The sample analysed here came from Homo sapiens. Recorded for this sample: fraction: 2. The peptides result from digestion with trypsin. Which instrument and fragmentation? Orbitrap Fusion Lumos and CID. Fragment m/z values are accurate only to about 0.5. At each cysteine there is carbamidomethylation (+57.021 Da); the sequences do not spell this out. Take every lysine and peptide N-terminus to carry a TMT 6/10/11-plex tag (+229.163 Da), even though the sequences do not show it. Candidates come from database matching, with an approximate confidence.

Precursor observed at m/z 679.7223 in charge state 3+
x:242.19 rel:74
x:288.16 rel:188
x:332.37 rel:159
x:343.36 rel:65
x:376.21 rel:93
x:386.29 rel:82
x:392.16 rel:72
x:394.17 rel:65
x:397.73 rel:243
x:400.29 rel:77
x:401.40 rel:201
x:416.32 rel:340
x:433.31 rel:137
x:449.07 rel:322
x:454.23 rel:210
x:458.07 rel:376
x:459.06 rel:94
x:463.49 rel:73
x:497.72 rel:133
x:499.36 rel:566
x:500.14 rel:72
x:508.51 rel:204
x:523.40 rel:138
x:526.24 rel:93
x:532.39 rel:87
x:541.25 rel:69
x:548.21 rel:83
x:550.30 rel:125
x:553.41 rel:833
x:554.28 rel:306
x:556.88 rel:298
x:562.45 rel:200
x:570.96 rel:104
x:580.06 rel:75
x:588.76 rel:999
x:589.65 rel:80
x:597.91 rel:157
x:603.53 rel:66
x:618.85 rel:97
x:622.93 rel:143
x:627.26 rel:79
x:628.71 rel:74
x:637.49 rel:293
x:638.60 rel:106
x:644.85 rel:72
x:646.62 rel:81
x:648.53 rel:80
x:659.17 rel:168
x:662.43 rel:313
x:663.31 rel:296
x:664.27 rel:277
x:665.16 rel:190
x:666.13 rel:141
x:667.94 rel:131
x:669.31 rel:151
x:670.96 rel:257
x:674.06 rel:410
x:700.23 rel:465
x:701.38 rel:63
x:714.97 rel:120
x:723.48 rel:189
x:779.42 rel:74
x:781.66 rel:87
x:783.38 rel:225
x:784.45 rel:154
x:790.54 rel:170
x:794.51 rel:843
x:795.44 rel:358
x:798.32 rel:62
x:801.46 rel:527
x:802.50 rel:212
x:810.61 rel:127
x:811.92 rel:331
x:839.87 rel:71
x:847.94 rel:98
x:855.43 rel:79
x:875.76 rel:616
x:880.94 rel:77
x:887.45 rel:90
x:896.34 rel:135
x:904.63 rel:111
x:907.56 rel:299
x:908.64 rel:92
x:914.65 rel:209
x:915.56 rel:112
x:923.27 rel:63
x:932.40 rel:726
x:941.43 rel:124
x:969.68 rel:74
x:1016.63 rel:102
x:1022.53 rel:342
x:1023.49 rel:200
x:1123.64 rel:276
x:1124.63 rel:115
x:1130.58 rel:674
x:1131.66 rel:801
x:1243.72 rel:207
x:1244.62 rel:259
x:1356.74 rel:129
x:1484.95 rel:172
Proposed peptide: LDLETLTDILQHQIR 99%
Mods: only the fixed ones
Elemental formula: C87[13C]4H154N23[15N]O28
Matched intensity: 52%
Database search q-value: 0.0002
Protein match: Arylamine N-acetyltransferase 1 (NAT1, P18440)
Location: 19-33
Protein's organism: Homo sapiens
Identified fragments: {"288.16": "y2", "416.32": "y3", "553.41": "y4", "794.51": "y6", "397.73": "y6^2+", "907.56": "y7", "454.23": "y7^2+", "1022.53": "y8", "1123.64": "y9", "562.45": "y9^2+", "618.85": "y10^2+", "669.31": "y11^2+", "790.54": "y13^2+", "847.94": "y14^2+", "343.36": "b1", "801.46": "b5", "914.65": "b6", "508.51": "b7^2+", "1130.58": "b8", "1243.72": "b9", "1356.74": "b10", "1484.95": "b11", "811.92": "b12^2+", "875.76": "b13^2+", "932.40": "b14^2+", "783.38": "b5-18", "499.36": "b7-18^2+", "556.88": "b8-18^2+", "674.06": "precursor-18^3+", "554.28": "y4 iso1", "795.44": "y6 iso1", "802.50": "b5 iso1", "908.64": "y7 iso1", "915.56": "b6 iso1", "1023.49": "y8 iso1", "1124.63": "y9 iso1"}